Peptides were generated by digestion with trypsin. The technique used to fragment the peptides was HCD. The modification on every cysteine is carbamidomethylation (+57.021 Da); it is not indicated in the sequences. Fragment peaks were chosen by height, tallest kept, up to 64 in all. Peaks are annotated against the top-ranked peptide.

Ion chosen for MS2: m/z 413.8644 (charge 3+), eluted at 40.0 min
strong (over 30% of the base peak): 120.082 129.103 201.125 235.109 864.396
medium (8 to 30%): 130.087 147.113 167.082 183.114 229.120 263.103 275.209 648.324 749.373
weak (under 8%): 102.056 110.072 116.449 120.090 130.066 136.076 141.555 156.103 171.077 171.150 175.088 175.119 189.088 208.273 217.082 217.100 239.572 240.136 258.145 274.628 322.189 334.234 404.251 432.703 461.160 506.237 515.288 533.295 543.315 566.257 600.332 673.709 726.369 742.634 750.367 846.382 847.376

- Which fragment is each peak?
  {"147.113": "y1", "275.209": "y2", "404.251": "y3", "533.295": "y4", "648.324": "y5", "749.373": "y6", "864.396": "y7", "432.703": "y7^2", "506.237": "y8^2", "229.120": "b2", "129.103": "y1-H2O", "130.087": "y1-NH3", "515.288": "y4-H2O", "258.145": "y4-H2O^2", "846.382": "y7-H2O", "847.376": "y7-NH3", "201.125": "a2", "189.088": "int. N(deam)T-CO", "217.082": "int. N(deam)T", "235.109": "int. DF-CO", "263.103": "int. DF", "102.056": "imm. E", "120.082": "imm. F"}

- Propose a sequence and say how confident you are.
    LDFN(deam)TDEEKK (confidence 99%)

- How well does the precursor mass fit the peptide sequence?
  Error +3.8 ppm vs. calculated m/z 413.8628.